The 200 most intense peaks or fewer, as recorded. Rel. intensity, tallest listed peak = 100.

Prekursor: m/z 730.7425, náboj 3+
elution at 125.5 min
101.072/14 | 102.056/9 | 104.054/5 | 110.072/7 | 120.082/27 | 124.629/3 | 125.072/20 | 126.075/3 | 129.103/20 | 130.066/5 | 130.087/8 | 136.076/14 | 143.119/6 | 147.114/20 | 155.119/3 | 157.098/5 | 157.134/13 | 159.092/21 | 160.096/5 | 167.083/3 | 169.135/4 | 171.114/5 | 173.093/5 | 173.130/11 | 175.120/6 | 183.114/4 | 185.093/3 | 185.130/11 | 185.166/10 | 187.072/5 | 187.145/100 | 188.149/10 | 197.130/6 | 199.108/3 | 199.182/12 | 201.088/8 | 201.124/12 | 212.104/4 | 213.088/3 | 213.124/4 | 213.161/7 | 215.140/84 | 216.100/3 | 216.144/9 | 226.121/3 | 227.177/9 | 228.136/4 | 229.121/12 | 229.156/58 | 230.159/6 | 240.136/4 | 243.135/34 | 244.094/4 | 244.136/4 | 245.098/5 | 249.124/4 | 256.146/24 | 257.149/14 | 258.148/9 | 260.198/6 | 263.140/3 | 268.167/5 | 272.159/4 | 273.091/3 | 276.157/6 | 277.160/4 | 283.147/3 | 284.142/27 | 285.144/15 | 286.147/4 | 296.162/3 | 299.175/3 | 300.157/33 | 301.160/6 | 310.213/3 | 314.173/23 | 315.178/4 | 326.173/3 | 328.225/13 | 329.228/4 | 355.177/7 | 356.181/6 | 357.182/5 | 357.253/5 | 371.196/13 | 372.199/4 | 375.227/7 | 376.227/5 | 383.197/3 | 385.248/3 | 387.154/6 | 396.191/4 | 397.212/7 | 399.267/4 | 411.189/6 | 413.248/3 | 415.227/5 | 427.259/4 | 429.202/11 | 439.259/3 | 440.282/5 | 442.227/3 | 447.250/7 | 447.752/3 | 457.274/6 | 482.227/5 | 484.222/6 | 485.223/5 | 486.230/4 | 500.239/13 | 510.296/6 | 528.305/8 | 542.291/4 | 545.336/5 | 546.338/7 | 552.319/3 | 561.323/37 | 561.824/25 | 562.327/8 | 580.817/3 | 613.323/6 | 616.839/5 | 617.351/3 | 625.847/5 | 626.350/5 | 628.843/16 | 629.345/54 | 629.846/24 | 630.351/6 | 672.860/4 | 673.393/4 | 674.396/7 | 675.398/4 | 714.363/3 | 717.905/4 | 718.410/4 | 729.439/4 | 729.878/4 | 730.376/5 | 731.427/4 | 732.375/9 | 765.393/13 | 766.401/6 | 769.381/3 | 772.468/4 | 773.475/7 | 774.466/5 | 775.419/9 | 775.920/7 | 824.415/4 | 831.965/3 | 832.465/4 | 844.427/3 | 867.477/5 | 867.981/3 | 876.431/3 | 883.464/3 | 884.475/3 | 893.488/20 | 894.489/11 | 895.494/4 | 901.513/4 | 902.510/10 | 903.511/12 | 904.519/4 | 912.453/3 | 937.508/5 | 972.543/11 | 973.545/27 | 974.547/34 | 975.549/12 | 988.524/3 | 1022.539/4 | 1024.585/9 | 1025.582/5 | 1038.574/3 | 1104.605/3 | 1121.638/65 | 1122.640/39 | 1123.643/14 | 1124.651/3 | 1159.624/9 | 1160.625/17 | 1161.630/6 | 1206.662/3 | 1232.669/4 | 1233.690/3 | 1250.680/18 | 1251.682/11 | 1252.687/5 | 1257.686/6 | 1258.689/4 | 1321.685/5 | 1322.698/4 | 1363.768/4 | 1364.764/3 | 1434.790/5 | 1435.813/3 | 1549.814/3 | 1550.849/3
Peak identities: y2 +PL 229.156; y3 +K 357.253; y9 1024.585; y10 +P 1121.638; y10++ 561.323; y11 +E 1250.680; y11++ 625.847; y12 +I 1363.768; y13++ +A 717.905; y14++ +D 775.419; y15++ +I 831.965; y16++ +A 867.477; b2 +TL 215.140; b3 +L 328.225; b5 +EA 528.305; y10-NH3 1104.605; y10-H2O++ 552.319; y11-H2O 1232.669; y11-H2O++ 616.839; b2-H2O 197.130; b3-H2O 310.213; b4-H2O 439.259; b5-H2O 510.296; a2 187.145; int PPT 296.162; int AID 300.157; int LEA 314.173; int AIDA 371.196; int LLEA 427.259; int EAID 429.202; immonium E 102.056; a2 isotope 188.149; b2 isotope 216.144; y2 isotope 230.159; int AID isotope 301.160; int LEA isotope 315.178; b3 isotope 329.228; int AIDA isotope 372.199; y10++ isotope 561.824; y10++ 2nd isotope 562.327; y11++ isotope 626.350; y13++ isotope 718.410; y14++ isotope 775.920; y15++ isotope 832.465; y16++ isotope 867.981; y9 isotope 1025.582; y10 isotope 1122.640; y10 2nd isotope 1123.643; y10 3rd isotope 1124.651; y11 isotope 1251.682; y11 2nd isotope 1252.687; y12 isotope 1364.764
Proposed peptides: {"TLLEAIDAIEPPTRPTDKPL": "99%"}
PTMs: none
Elemental formula: C98H164N24O32
Monoisotopic mass: 2189.1943 Da
Source protein: Elongation factor 1-alpha 1 (TEF1, P0CY35)
Species: Candida albicans
Precursor neutral mass: 2189.206 Da
Residues whose order the peaks leave open: T1-L2, P12-D17, P19-L20

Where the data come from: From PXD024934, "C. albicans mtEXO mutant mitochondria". Material from Candida albicans was analysed. Recorded for this sample: material: isolated mitochondria; extract: FASP trypsin digest. The digest was prepared with trypsin. Instrument used: LTQ Orbitrap Elite. Fragmentation used: HCD.